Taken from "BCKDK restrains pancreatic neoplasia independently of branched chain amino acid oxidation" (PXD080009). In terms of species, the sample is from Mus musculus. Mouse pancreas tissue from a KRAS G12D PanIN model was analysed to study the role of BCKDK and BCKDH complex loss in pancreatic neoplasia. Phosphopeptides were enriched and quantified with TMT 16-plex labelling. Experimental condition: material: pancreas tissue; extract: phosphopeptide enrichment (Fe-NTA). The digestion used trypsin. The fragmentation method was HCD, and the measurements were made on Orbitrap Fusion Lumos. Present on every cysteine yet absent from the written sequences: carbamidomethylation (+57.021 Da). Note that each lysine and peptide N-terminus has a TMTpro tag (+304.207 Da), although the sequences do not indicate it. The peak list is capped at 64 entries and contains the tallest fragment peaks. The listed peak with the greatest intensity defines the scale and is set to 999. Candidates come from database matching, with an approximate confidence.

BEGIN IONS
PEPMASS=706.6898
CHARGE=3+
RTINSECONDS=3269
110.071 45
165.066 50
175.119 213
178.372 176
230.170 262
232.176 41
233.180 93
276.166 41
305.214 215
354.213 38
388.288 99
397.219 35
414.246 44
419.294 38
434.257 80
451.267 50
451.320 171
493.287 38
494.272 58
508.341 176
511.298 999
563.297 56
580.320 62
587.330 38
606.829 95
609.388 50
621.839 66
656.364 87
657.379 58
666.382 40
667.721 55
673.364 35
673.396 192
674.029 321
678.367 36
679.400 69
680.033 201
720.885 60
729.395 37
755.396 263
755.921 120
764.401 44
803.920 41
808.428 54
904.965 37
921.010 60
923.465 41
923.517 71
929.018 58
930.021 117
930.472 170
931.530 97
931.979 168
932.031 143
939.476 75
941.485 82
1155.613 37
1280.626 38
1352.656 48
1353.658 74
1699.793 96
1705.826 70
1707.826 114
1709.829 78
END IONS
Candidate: EECGKVES(+79.97)PPAAR
Posterior probability: 99%
Theoretical neutral mass: 2117.0474 Da
Explained intensity: 41%
From protein: E3 ubiquitin-protein ligase Praja-1 (Pja1, O55176)
Taxon: Mus musculus
Order taken from the database: C3-K5, P10-A12
Marked peaks:
mz,ion
175.119,y1
305.214,intact tag
397.219,y4-17
414.246,y4
434.257,b1
494.272,y5-17
511.298,y5
563.297,b2
580.320,y6-98
606.829,b5^2
656.364,b6^2
674.029,p-98^3
720.885,b7^2
729.395,y11-98^2
755.396,b8-98^2
803.920,b9-98^2
808.428,y8-98